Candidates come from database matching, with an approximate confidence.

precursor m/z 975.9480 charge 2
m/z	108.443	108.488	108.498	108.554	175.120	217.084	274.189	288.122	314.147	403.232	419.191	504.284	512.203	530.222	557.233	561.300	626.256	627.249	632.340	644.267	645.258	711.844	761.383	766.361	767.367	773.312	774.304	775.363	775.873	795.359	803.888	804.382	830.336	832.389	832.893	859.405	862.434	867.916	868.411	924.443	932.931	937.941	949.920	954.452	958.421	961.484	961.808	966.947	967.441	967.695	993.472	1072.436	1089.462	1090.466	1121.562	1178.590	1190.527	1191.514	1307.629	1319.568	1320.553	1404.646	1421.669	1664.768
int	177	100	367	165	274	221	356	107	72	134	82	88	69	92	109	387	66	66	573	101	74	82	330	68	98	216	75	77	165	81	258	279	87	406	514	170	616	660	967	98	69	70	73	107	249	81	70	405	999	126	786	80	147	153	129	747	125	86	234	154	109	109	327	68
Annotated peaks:
y1 +R 175.120
y2 +V 274.189
y3 +E 403.232
y4 +T 504.284
y5 +G 561.300
y6 +A 632.340
y7 +E 761.383
y8 +T 862.434
y9 +M 993.472
y10 +K 1121.562
y11 +G 1178.590
y12 +E 1307.629
y13 +N 1421.669
y14^2 +Q 775.363
y15^2 +G 803.888
y16^2 +G 832.389
y17^2 +A 867.916
b2 +SE 217.084
b3 +A 288.122
b6 +GGQ 530.222
b7 +N 644.267
b8 +E 773.312
b9 +G 830.336
b10 +K 958.421
b11 +M 1089.462
b12 +T 1190.527
b13 +E 1319.568
y13-NH3 1404.646
y14-H2O^2 766.361
y15-NH3^2 795.359
y17-NH3^2 859.405
b6-H2O 512.203
b7-H2O 626.256
b7-NH3 627.249
b11-NH3 1072.436
p-H2O^2 966.947
p-NH3^2 967.441
internal AGGQ 314.147
y16^2 13C 832.893
y17^2 13C 868.411
b11 13C 1090.466
Plausible peptides:
1. SEAGGQNEGKMTEAGTEVR [99%]
Chemical formula: C76H127N25O33S; Monoisotopic mass: 1949.8749 Da; Precursor mass error: +3.4 ppm; Bond coverage: 17 of 18; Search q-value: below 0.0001; From protein: Aldehyde oxidase and xanthine dehydrogenase, a/b hammerhead domain protein (DEACI_0286, A0A8S0WR06); Residues: 853-871; Organism: Acididesulfobacillus acetoxydans; Measured neutral mass: 1949.881 Da

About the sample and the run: Species sampled: Acididesulfobacillus acetoxydans. The protease here was trypsin. The peptide ions were fragmented by HCD; the mass spectrometer was Orbitrap Exploris 480.